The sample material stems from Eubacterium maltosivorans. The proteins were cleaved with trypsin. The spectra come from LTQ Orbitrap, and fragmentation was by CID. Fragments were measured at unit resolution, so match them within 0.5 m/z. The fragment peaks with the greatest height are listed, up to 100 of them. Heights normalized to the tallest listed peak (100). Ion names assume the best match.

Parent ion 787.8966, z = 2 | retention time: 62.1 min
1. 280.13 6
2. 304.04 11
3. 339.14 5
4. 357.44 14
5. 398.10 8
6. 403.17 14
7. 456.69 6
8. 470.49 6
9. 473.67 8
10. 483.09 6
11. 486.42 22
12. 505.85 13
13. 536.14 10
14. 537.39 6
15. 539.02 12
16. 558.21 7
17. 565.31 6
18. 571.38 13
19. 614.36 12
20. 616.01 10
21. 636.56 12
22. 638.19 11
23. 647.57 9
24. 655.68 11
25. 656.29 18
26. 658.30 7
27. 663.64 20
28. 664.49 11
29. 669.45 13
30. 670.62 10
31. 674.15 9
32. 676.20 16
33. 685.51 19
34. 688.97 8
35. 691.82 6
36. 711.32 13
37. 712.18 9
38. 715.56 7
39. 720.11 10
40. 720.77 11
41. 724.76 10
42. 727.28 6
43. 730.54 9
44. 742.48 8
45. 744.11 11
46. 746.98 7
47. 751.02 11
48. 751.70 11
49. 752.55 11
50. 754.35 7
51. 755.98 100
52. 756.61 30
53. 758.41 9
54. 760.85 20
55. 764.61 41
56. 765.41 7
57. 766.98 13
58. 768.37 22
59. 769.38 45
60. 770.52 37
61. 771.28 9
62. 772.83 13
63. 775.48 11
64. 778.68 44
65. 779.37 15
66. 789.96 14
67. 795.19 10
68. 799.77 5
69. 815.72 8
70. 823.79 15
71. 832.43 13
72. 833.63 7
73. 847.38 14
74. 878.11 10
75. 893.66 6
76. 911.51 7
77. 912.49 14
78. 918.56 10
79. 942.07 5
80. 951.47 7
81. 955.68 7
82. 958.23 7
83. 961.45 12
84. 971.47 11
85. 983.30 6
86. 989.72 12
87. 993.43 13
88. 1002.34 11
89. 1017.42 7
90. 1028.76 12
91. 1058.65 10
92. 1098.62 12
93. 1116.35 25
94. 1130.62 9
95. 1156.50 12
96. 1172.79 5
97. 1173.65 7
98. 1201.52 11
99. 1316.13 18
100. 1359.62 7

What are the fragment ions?
y4 at 486.42, y5 at 614.36, y6 at 711.32, y8 at 911.51, y9 at 1058.65, y10 at 1172.79, y11++ at 636.56, b2 at 304.04, b3 at 403.17, b8 at 961.45, y8-H2O at 893.66, b7-NH3 at 847.38, parent-H2O++ at 778.68

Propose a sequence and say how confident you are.
[+42.0106]-M[+15.9949]NVNFEAPKPEIK (prob. 0.99)

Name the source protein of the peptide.
Glycerol dehydratase (CPZ25_010700, A0A4P9C8M5), residues 1 to 13.